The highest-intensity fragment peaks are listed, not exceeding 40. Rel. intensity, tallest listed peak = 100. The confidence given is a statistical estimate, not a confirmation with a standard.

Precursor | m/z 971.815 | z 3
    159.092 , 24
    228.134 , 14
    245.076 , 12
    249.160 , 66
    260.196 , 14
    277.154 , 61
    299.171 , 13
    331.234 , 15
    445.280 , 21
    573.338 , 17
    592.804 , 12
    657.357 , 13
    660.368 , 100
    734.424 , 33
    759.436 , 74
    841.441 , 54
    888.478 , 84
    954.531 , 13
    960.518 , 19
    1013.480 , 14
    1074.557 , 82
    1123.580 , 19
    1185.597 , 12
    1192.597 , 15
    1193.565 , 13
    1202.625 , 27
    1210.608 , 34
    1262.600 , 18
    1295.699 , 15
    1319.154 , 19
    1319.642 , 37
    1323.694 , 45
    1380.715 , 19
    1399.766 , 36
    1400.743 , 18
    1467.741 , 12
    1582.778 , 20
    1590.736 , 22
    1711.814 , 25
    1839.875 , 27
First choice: IYLSTRPEYSIGSDEQWEVSQNALK
Probability: 0.99
Mods: none | Chemical formula: C129H197N33O44 | Monoisotopic mass: 2912.4192 Da | Bond coverage: 19 of 24 | Taxon: Aquifex aeolicus
Fragment assignments:
ion	m/z
imm(W)	159.092
internal DE	245.076
a2	249.160
y2	260.196
b2	277.154
y3	331.234
y4	445.280
y5	573.338
y10-H2O 2+	592.804
y6	660.368
b6	734.424
y7	759.436
y8	888.478
b8	960.518
b17 2+	1013.480
y9	1074.557
b9	1123.580
y10-NH3	1185.597
b10-H2O	1192.597
y10	1202.625
b10	1210.608
y22 2+	1262.600
a11	1295.699
y23 2+	1319.154
b11	1323.694
b12	1380.715
b13	1467.741
b14	1582.778
y14	1590.736
b15	1711.814
b16	1839.875
Looks chimeric with: INAEDPVTFIPSPGQVEK (2+), giving b2 228.134, b3 299.171, y6 657.357, y8 841.441, y9 954.531

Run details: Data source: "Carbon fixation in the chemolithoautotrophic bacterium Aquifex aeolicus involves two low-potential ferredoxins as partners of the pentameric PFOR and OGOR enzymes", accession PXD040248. The sample was sourced from Aquifex aeolicus. Sample details: strain: VF5; material: cells; medium: SME mineral medium with thiosulfate under H2/CO2; time: late exponential phase; extract: total protein extract (5% SDS), S-Trap digestion. Peptides were generated by digestion with trypsin. Fragmentation: HCD; instrument: Q Exactive.